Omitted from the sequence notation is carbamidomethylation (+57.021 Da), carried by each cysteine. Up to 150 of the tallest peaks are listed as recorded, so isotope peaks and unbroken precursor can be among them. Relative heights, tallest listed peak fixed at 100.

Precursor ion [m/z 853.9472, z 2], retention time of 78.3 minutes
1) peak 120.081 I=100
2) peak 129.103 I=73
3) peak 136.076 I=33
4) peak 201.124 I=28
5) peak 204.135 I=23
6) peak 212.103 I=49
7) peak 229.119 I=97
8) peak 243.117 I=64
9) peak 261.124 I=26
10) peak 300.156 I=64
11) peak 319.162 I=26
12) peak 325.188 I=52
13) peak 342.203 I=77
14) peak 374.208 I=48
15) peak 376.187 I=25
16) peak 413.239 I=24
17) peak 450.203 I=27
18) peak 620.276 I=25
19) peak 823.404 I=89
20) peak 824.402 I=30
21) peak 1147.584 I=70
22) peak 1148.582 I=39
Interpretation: LDLAFPNLPYLMDGK
Assignment confidence: secure
Share of listed intensity explained: 92% | Bond coverage: 8 of 14 | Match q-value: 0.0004
Labelled peaks: immonium F (120.081) | y1-H2O (129.103) | immonium Y (136.076) | a2 (201.124) | y2 (204.135) | int. PN (212.103) | b2 (229.119) | int. PY (261.124) | int. DLA (300.156) | y3 (319.162) | int. PNL (325.188) | b3 (342.203) | int. LPY (374.208) | b4 (413.239) | y4 (450.203) | int. PYLMD (620.276) | y7 (823.404) | y7 13C (824.402) | y10 (1147.584) | y10 13C (1148.582)

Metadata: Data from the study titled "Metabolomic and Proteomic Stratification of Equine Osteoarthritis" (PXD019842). This sample is of Equus caballus origin. The sample: material: synovial fluid; extract: ProteoMiner depleted. Digested with trypsin. The instrument used was Q Exactive.